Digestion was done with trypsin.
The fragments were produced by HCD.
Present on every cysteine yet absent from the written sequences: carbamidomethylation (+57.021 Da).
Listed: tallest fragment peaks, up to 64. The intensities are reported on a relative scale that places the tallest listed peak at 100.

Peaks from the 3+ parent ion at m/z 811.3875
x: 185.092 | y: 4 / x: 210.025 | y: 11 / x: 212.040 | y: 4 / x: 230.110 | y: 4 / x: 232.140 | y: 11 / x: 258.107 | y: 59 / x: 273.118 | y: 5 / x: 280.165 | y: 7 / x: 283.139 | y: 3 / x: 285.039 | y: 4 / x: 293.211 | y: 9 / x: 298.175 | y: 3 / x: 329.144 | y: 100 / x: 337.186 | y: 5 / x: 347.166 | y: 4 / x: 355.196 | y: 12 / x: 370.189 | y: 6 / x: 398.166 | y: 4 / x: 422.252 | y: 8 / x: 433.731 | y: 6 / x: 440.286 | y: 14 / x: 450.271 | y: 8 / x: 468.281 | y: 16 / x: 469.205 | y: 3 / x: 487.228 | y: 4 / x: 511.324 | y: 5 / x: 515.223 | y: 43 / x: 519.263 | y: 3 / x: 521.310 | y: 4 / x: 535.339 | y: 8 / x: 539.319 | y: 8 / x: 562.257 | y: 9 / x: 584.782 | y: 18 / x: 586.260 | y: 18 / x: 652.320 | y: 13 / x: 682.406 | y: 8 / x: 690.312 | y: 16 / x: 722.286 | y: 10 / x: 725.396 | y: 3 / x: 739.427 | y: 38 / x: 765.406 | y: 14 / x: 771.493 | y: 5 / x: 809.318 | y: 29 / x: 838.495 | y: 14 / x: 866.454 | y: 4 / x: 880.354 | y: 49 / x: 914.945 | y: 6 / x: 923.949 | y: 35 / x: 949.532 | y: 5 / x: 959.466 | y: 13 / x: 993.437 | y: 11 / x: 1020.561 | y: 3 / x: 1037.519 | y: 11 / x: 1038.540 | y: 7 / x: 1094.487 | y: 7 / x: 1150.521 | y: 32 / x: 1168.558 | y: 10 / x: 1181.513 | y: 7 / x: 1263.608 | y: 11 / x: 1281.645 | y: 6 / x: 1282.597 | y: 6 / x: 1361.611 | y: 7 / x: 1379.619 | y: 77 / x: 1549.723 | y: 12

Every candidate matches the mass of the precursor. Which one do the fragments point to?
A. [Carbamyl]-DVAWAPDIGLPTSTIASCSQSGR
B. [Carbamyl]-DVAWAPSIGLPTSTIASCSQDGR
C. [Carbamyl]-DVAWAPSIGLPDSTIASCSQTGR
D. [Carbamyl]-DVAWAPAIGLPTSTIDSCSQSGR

The answer is B, [Carbamyl]-DVAWAPSIGLPTSTIASCSQDGR. Matched b and y ions stand at 7 for A, 18 for B, 10 for C and 7 for D.

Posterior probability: 0.99
What each peak is:
329.14,b3
1379.62,y13
258.11,b2
880.35,y8
515.22,b4
923.95,y18++
809.32,y7
586.26,b5
468.28,internal-PSIGL
690.31,y13++
959.47,y19++
355.20,internal-PSIG
1549.72,y15
993.44,y9
232.14,y2
722.29,y6
562.26,y5
1181.51,y11
280.17,internal-PSI-H2O
1094.49,y10
1361.61,y13-H2O
914.95,y18-H2O++
273.12,y5-NH3++
487.23,a4
185.09,internal-PS
230.11,a2
347.17,y3
298.18,internal-PSI